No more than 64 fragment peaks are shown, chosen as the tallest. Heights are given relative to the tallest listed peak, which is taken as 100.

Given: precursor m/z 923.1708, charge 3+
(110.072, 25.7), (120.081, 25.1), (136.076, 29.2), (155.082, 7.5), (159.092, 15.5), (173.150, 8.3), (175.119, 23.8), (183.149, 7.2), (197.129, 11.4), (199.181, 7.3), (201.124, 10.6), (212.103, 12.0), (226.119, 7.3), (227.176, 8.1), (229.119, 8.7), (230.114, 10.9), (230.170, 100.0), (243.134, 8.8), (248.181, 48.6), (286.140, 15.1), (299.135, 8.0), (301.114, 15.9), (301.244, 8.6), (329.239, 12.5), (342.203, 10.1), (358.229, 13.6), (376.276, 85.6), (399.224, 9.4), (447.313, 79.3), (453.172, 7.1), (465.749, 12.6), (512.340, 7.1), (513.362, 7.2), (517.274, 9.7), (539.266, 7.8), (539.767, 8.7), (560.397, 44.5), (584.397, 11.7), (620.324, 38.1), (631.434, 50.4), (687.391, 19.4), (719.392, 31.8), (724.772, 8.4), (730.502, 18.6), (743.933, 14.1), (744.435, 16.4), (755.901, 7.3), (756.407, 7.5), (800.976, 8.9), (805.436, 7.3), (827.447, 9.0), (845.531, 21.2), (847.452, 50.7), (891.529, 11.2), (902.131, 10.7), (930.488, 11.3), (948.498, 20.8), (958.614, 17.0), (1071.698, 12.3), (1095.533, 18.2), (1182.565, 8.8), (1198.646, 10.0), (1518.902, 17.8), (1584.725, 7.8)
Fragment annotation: 230.170 is whole tag, 376.276 is y_1, 447.313 is y_2, 847.452 is b_5, 631.434 is y_4, 560.397 is y_3, 620.324 is b_3, 719.392 is b_4, 120.081 is immonium F, 845.531 is y_6, 948.498 is b_6, 730.502 is y_5, 1095.533 is b_7, 958.614 is y_7, 301.114 is QGD internal, 286.140 is GDI internal, 358.229 is b_1, 1071.698 is y_8, 212.103 is QT-H2O internal, 930.488 is b_6-H2O, 230.114 is QT internal, 201.124 is DI-CO internal, 342.203 is DII internal, 399.224 is GDII internal, 1182.565 is b_8, 229.119 is DI internal, 227.176 is II internal, 199.181 is II-CO internal
Suggested sequence: (tmt)-QFDVQTM(ox)STQGDIILDVALAK(tmt)
Est. probability: 99%
Chemical formula: C116[13C]8H205N27[15N]2O39S
Calculated mass: 2766.4879 Da
Mass error: +1.0 ppm
Bonds covered: 15 of 20
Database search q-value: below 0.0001
Observed mass: 2766.491 Da

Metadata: The sample originates from Synechococcus elongatus PCC 7942 = FACHB-805. Sample conditions: strain: PCC 7942; method: TMT labelling, nanoLC-MS/MS Q Exactive HF-X, HCD DDA; mixed conditions: uninduced, 2 h induced, 4 h induced degron system (3 replicates each). The proteins were cleaved with trypsin.